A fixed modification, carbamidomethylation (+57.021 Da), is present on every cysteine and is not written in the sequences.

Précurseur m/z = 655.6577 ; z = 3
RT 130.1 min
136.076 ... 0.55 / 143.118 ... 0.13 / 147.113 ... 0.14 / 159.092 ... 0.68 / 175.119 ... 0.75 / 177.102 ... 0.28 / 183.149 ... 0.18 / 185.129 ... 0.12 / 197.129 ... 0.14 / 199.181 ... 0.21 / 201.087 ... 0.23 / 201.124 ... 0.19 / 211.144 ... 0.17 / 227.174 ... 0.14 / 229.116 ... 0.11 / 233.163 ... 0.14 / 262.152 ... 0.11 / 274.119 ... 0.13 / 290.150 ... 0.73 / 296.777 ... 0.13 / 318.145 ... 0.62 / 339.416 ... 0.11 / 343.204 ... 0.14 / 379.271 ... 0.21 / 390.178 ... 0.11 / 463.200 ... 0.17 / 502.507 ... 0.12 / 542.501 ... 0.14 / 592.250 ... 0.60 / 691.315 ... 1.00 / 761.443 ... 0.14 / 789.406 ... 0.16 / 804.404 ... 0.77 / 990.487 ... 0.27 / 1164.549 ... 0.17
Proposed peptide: (ac)-AGFAELGLSSWLVEQCR, very high, 99%
Modified residues: acetylation on the N-terminus; Formula: C87H133N23O27S; Theoretical neutral mass: 1963.9462 Da; Explained intensity: 62%; Observed mass: 1963.951 Da; Order not fixed by the main ion series: A1-F3, A4-L8, E14-C16
Ion assignments:
| m/z | ion |
|---|---|
| 175.12 | y1 |
| 592.25 | y4 |
| 691.32 | y5 |
| 804.40 | y6 |
| 990.49 | y7 |
| 1164.55 | y9 |
| 318.15 | b3 |
| 290.15 | a3 |
| 201.09 | internal-AE |
| 201.12 | internal-LS |
| 274.12 | internal-SW |
| 159.09 | imm. W |

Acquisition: Species sampled: Homo sapiens. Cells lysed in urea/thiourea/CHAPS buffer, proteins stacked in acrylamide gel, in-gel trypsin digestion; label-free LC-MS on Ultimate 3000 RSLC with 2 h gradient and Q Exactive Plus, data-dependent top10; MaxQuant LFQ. Sample details: strain: VM-CUB-1; material: cultured cells; genotype: empty vector control; health: urothelial carcinoma; medium: DMEM GlutaMAX with 10% fetal calf serum. enzyme=trypsin. The experiment used HCD for fragmentation.